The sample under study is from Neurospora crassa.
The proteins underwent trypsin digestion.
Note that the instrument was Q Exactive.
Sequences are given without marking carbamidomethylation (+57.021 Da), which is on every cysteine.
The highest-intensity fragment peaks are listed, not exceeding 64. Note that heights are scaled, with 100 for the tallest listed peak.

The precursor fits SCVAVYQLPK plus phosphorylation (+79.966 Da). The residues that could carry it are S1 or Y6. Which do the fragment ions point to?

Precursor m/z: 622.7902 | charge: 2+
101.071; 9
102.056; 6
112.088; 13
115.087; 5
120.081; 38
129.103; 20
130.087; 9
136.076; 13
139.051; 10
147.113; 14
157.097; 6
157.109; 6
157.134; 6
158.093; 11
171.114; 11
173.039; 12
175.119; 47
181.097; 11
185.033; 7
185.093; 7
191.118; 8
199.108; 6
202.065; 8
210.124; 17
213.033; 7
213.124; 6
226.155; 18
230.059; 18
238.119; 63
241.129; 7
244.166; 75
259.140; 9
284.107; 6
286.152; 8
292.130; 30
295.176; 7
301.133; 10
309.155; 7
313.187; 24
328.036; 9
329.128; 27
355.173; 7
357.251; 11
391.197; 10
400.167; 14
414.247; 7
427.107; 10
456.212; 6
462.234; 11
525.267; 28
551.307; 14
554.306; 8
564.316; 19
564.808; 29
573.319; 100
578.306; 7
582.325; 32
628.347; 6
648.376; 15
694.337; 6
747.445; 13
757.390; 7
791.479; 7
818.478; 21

Ion evidence (y5 at 648.376, y6 at 747.445 and y7 at 818.478) fits S1, not Y6. The site of modification is S1; the peptide is S(ph)CVAVYQLPK.

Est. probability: 99%
Fragment ions: 244.166 is y2, 329.128 is b3-H3PO4, 818.478 is y7, 129.103 is y1-H2O, 230.059 is b2-H3PO4, 226.155 is y2-H2O, 648.376 is y5, 400.167 is b4-H3PO4, 147.113 is y1, 136.076 is immonium Y, 747.445 is y6, 462.234 is internal AVYQ, 357.251 is y3, 427.107 is b3, 391.197 is internal VYQ, 328.036 is b2, 101.071 is immonium Q, 130.087 is y1-NH3